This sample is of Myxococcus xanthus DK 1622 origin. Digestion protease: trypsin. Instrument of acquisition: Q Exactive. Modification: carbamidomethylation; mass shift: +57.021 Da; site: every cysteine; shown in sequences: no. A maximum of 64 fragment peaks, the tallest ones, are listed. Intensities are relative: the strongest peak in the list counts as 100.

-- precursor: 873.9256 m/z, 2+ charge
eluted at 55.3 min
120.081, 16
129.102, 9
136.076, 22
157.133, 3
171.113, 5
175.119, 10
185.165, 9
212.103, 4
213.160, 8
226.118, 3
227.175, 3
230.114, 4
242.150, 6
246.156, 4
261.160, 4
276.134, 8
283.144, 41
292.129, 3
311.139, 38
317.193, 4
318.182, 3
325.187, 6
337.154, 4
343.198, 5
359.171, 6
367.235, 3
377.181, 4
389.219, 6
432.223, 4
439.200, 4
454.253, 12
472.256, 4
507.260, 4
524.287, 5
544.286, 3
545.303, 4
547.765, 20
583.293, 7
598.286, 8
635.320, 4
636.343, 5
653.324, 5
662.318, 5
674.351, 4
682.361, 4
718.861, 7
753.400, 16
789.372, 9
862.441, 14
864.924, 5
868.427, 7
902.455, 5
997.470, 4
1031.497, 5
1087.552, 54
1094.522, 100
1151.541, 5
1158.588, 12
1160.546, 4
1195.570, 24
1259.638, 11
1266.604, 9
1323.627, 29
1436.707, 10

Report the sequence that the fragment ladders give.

In neutral form, the 2+ precursor at m/z 873.9256 has a mass of 1745.837 Da.

y-ion series, C-terminus onward, starting at 19.018 (water plus a proton):
y1 175.119: +156.101 = R
y2 246.156: +71.037 = A
y3 317.193: +71.037 = A
y4 454.253: +137.060 = H
y5 583.293: +129.040 = E
y6 682.361: +99.068 = V
y7 753.400: +71.039 = A
y8 868.427: +115.027 = D
y9 997.470: +129.043 = E
y10 1094.522: +97.052 = P
y11 1195.570: +101.048 = T
y12 1266.604: +71.034 = A
y13 1323.627: +57.023 = G
y14 1436.707: +113.080 = L/I
MH+ - last y ion: 310.14 = a gap, perhaps F + Y

We read the b series from the N-terminus, starting from a proton (1.007):
b2 311.139: +310.132 = a gap, perhaps F + Y
b(n) 653.324: +342.185 = a gap, perhaps R + W

These singly charged ions give only part of the sequence: (310.132 Da)LGATPEDAVEHAAR. L = Leu or Ile.

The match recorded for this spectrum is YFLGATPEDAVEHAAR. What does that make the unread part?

310.132 = YF (calculated 310.132)
Its calculated mass is 1745.837 Da, and the precursor gives 1745.837.

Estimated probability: 99%
Peaks accounted for:
120.081,immonium F
136.076,immonium Y
171.113,int. LG
175.119,y1
212.103,int. GAT-H2O
230.114,int. GAT
242.150,int. LGA
246.156,y2
261.160,int. FL
283.144,a2
311.139,b2
317.193,y3
318.182,int. FLG
343.198,int. LGAT
389.219,int. FLGA
454.253,y4
547.765,y10(2+)
583.293,y5
598.286,y11(2+)
635.320,b6-H2O
653.324,b6
662.318,y13(2+)
682.361,y6
718.861,y14(2+)
753.400,y7
864.924,prec-H2O(2+)
868.427,y8
997.470,y9
1094.522,y10
1195.570,y11
1266.604,y12
1323.627,y13
1436.707,y14